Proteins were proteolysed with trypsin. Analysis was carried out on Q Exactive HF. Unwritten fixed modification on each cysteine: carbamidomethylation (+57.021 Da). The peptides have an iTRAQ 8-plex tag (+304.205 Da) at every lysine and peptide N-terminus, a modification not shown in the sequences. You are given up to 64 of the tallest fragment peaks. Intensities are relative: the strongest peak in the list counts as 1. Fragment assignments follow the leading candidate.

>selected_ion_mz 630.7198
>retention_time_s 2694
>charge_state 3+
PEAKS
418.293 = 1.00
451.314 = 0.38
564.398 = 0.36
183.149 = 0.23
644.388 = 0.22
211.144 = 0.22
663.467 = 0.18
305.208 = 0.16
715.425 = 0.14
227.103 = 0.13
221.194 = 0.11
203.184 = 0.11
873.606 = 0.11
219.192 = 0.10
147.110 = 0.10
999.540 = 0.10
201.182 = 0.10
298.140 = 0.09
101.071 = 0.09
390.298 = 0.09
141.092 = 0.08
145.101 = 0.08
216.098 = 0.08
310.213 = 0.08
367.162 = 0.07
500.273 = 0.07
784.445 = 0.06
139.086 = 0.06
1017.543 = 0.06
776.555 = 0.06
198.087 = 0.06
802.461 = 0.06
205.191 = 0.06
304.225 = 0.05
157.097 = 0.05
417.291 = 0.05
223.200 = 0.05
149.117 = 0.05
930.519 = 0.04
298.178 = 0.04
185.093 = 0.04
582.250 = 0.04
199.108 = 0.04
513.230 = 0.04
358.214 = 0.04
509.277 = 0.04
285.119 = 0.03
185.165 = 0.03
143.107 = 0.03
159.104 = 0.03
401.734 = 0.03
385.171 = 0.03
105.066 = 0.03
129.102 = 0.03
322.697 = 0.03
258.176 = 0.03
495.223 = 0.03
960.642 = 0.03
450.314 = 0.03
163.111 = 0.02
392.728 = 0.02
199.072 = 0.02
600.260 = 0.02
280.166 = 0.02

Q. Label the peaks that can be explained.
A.
b1 418.293
y1 451.314
y2 564.398
PL-28 internal 183.149
b3 644.388
PL internal 211.144
y3 663.467
b4 715.425
PE internal 227.103
y5 873.606
b7-18 999.540
PEA internal 298.140
immonium Q 101.071
a1 390.298
SQ internal 216.098
PLV internal 310.213
b5-18 784.445
b7 1017.543
y4 776.555
SQ-18 internal 198.087
b5 802.461
SP-28 internal 157.097
b6 930.519
SP internal 185.093
PE-28 internal 199.108
PEASQ internal 513.230
PEAS internal 385.171
y6 960.642
PEASQS internal 600.260

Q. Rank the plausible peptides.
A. LPEASQSPLVLK
Assignment confidence: 99%

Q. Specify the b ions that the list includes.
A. b1, b3, b4, b5, b6 and b7.